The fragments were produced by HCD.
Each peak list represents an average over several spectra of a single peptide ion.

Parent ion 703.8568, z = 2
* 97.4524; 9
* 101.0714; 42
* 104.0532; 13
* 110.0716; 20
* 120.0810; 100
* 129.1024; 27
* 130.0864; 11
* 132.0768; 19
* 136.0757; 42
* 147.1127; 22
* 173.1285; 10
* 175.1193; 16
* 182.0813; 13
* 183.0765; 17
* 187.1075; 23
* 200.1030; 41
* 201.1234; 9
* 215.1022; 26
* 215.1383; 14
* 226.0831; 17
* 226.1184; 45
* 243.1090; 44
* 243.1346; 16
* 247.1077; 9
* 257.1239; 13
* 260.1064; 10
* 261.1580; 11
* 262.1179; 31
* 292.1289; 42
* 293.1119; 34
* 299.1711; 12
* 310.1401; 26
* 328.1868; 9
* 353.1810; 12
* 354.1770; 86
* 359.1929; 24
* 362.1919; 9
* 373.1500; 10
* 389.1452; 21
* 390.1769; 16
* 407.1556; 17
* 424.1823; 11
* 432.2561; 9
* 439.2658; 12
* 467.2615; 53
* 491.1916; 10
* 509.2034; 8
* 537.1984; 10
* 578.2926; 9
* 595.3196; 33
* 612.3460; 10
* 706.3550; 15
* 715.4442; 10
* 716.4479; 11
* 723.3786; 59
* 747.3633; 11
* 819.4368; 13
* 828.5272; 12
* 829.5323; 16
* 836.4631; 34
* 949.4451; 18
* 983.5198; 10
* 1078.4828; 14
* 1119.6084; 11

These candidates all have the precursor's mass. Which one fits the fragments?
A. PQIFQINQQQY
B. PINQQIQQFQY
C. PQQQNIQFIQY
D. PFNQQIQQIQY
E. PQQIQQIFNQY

Best fit: E
In terms of matched b and y ions, the counts are 3 for A, 2 for B, 4 for C, 2 for D and 9 for E.

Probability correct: 99%
Annotation: 182.0813 -> y1; 310.1401 -> y2; 424.1823 -> y3; 226.1184 -> b2; 354.1770 -> b3; 467.2615 -> b4; 595.3196 -> b5; 723.3786 -> b6; 836.4631 -> b7; 292.1289 -> y2-H2O; 293.1119 -> y2-NH3; 407.1556 -> y3-NH3; 578.2926 -> b5-NH3; 706.3550 -> b6-NH3; 819.4368 -> b7-NH3; 439.2658 -> a4; 243.1090 -> internal NQ; 257.1239 -> internal QQ; 261.1580 -> internal IF; 262.1179 -> internal FN; 390.1769 -> internal FNQ; 101.0714 -> Imm-Q; 120.0810 -> Imm-F; 136.0757 -> Imm-Y